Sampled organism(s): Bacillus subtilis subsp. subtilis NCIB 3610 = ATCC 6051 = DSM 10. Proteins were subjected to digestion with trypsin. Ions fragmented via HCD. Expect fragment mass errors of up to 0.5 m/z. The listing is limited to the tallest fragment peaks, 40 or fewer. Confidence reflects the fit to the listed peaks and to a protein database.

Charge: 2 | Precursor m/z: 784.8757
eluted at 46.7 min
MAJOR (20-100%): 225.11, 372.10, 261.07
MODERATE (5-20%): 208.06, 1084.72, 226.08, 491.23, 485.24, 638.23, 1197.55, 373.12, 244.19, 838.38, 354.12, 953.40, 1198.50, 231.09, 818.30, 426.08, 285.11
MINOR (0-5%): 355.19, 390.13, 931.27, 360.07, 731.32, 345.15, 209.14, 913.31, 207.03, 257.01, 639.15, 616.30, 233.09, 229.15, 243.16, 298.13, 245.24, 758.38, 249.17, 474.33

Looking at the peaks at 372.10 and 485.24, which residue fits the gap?
Delta = 113.14; match: leucine or isoleucine (L/I) (residue mass 113.08).

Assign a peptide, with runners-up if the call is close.
SHFLMDSLFTENK [very high, 99%]

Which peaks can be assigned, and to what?
m/z 207.03: b2-H2O
m/z 208.06: b2-NH3
m/z 225.11: b2
m/z 243.16: y2-H2O
m/z 244.19: y2-NH3
m/z 261.07: y2
m/z 354.12: b3-H2O
m/z 372.10: b3
m/z 390.13: y3
m/z 485.24: b4
m/z 491.23: y4
m/z 616.30: b5
m/z 638.23: y5
m/z 639.15: y5 isotope
m/z 731.32: b6
m/z 818.30: b7
m/z 838.38: y7
m/z 913.31: b8-H2O
m/z 931.27: b8
m/z 953.40: y8
m/z 1197.55: y10
m/z 1198.50: y10 isotope